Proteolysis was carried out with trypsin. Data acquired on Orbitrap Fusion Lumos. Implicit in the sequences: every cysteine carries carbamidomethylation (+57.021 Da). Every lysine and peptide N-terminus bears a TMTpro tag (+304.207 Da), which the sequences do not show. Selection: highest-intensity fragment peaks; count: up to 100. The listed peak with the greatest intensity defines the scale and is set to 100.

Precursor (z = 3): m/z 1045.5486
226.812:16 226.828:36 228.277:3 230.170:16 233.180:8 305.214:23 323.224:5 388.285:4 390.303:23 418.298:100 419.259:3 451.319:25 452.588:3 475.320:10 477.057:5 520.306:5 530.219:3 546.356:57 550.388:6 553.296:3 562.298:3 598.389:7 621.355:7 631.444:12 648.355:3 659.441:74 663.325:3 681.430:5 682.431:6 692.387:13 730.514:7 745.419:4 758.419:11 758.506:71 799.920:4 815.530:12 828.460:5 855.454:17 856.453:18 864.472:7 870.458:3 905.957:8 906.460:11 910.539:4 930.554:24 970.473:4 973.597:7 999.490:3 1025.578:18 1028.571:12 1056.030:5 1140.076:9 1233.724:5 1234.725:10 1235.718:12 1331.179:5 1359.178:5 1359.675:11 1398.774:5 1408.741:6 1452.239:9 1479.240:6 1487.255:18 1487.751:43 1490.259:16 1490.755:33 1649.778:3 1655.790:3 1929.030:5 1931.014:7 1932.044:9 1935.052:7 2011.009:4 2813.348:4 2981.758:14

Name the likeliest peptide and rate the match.
LGPYEFICTGRPDEGIPAVCFK (prob. 99%)

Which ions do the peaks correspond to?
451.319 y1, 598.389 y2, 758.419 y3, 1025.578 y6, 2011.009 y15, 1359.178 y21(2+), 418.298 b1, 475.320 b2, 864.472 b5, 799.920 b11(2+), 905.957 b13(2+), 970.473 b14(2+), 390.303 a1, 305.214 whole tag, 906.460 b13(2+) M+1, 1359.675 y21(2+) M+1
Another precursor seems to contribute: GGTTAYPNLLDMVK (2+), giving 419.259 b2, 520.306 b3, 550.388 y2, 621.355 b4, 681.430 y3, 692.387 b5, 855.454 b6, 1233.724 y8